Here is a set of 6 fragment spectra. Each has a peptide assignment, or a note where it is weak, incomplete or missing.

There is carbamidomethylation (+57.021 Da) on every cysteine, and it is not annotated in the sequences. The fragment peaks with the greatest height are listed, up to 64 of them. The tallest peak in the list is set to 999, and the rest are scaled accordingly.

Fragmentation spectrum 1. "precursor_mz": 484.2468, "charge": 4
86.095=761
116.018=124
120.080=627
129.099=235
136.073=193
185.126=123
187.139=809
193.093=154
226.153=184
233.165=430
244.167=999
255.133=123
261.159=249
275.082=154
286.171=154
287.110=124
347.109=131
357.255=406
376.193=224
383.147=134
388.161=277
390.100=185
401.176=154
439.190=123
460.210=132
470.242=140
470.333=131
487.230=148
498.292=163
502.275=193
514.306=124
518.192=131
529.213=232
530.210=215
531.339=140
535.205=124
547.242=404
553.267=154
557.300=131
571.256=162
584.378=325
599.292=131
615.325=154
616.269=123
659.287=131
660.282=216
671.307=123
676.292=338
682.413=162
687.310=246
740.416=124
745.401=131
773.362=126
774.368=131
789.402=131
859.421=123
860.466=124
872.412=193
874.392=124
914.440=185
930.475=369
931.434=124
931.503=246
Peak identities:
m/z 244.167: y2 +PK
m/z 357.255: y3 +L
m/z 470.333: y4 +L
m/z 584.378: y5 +N
m/z 859.421: y7 +DC
m/z 930.475: y8 +A
m/z 261.159: b2 +FL
m/z 376.193: b3 +D
m/z 547.242: b5 +GN
m/z 676.292: b6 +E
m/z 226.153: y2-H2O
m/z 872.412: b8-H2O
m/z 233.165: a2
m/z 185.126: int(LA)
m/z 275.082: int(CN)
m/z 86.095: Imm-L/I
m/z 120.080: Imm-F
Sequence: FLDGNELTLADCNLLPK via the M+1 peak - 0.90

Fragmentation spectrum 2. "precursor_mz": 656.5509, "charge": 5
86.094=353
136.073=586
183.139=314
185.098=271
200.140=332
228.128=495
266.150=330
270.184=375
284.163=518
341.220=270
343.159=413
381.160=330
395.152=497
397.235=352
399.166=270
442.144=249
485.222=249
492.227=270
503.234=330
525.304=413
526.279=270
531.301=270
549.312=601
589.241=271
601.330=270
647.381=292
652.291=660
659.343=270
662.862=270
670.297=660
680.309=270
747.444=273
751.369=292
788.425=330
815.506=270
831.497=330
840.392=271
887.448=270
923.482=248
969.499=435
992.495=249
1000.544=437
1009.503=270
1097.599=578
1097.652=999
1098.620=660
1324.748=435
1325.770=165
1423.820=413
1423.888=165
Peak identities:
m/z 1000.544: y8
m/z 1097.599: y9 +P
m/z 549.312: y9 2+
m/z 1324.748: y11 +NL
m/z 662.862: y11 2+
m/z 1423.820: y12 +V
m/z 399.166: b3-H2O
m/z 86.094: Imm-L/I
Sequence: ETWTTSVAEVQPSVLQVVNLPLVERPVCK - 0.60; alternatively something unlisted - 0.40

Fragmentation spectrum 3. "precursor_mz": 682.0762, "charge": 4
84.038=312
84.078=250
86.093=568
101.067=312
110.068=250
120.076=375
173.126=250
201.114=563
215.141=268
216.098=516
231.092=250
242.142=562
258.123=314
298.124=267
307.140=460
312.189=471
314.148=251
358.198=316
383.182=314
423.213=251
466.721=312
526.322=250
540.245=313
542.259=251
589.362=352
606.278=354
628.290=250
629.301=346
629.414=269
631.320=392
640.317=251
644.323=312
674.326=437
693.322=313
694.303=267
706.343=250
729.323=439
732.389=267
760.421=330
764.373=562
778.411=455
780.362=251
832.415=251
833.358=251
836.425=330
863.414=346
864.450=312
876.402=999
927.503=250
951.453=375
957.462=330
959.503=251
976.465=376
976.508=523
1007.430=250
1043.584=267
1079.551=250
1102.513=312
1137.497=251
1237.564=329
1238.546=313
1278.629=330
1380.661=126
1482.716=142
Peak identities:
m/z 307.140: y2 +CK
m/z 729.323: y6
m/z 876.402: y7 +F
m/z 1007.430: y8 +M
m/z 780.362: b7
m/z 1278.629: b12
m/z 173.126: a2
m/z 86.093: Imm-L/I
Sequence: ISPEDTHLAVSQPLTEMFTSSFCK - 0.90

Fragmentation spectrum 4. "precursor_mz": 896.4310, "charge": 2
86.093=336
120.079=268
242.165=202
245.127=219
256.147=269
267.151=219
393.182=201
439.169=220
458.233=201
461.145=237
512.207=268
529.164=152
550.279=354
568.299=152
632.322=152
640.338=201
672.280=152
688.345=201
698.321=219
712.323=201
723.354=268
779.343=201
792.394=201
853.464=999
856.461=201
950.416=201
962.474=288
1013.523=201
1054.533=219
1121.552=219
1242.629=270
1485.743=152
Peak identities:
m/z 1013.523: y8
m/z 458.233: b4
m/z 779.343: b7 +TGY
m/z 86.093: Imm-L/I
m/z 120.079: Imm-F
Sequence: KDDVTGYFPSMYLQK - 0.60; alternatively something unlisted - 0.40

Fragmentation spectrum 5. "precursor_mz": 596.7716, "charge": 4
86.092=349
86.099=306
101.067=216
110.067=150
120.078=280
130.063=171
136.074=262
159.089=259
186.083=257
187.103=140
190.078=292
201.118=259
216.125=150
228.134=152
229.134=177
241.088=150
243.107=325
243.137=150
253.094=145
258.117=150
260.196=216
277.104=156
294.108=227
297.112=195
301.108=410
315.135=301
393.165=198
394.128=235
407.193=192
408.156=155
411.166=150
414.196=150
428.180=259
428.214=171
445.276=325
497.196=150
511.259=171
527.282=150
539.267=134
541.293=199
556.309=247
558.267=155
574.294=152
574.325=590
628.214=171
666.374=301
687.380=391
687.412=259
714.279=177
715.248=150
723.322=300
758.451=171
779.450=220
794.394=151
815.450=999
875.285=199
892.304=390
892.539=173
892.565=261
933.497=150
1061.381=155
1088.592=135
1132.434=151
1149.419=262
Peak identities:
m/z 260.196: y2 +LK
m/z 445.276: y4 +GQ
m/z 574.325: y5 +E
m/z 687.412: y6 +L
m/z 758.451: y7 +A
m/z 815.450: y8 +G
m/z 1088.592: y11 +SSV
m/z 243.107: b2 +NQ
m/z 428.180: b4 +GQ
m/z 892.304: b8
m/z 1149.419: b10 +WA
m/z 556.309: y5-H2O
m/z 411.166: b4-NH3
m/z 628.214: b6-NH3
m/z 715.248: b7-NH3
m/z 875.285: b8-NH3
m/z 228.134: int(VGA)
m/z 428.214: int(LEGQ)
m/z 86.099: Imm-L/I
m/z 120.078: Imm-F
m/z 159.089: Imm-W
Sequence: NQGQCGSCWAFSSVGALEGQLK - 0.99

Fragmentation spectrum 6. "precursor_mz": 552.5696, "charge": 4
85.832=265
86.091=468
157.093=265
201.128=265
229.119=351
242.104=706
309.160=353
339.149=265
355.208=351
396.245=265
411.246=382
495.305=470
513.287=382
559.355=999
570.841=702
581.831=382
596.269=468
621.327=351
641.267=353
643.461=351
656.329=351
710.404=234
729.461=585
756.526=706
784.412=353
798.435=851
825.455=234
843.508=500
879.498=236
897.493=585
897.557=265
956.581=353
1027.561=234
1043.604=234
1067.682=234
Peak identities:
m/z 559.355: y5
m/z 729.461: y7 +GL
m/z 843.508: y8 +N
m/z 956.581: y9 +I
m/z 1043.604: y10 +S
m/z 570.841: y11 2+ +P
m/z 798.435: b8
m/z 897.493: b9 +V
m/z 879.498: b9-H2O
Sequence: VQITAIGDVLGPSINGLASLIR - 0.90

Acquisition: Sample origin: Homo sapiens. Protease for the digest: trypsin. Acquisition instrument: TripleTOF 5600.